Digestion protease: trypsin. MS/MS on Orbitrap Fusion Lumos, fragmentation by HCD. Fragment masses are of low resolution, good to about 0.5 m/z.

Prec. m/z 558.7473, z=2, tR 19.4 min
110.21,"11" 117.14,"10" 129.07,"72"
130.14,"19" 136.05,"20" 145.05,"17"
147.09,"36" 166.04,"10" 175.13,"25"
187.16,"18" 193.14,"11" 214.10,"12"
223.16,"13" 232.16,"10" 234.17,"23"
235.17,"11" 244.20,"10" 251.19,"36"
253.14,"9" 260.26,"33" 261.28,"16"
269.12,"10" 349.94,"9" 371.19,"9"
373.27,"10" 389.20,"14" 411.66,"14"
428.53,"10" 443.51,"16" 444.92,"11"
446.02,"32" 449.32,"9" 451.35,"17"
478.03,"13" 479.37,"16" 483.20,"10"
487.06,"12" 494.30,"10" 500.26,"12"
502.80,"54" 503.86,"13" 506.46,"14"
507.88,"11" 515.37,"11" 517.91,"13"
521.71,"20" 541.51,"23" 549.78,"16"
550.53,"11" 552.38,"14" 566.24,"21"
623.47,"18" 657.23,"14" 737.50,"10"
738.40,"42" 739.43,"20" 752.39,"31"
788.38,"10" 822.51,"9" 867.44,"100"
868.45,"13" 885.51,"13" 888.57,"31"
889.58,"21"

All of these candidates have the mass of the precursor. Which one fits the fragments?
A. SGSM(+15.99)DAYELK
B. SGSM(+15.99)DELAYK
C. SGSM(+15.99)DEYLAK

Select A (SGSM(+15.99)DAYELK). Matching the b and y ions to the spectrum gives 13 for A, 10 for B and 10 for C.

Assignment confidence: almost certain
Explained peaks: y1-H2O (129.07) | y6 (738.40) | y1 (147.09) | y2 (260.26) | imm(Y) (136.05) | y6 iso1 (739.43) | y5 (623.47) | b2 (145.05) | precursor-H2O++ (549.78) | y3 (389.20) | y4 (552.38) | y7 (885.51) | b3-H2O (214.10) | y9++ (515.37) | b5 (494.30) | b3 (232.16) | a2 (117.14)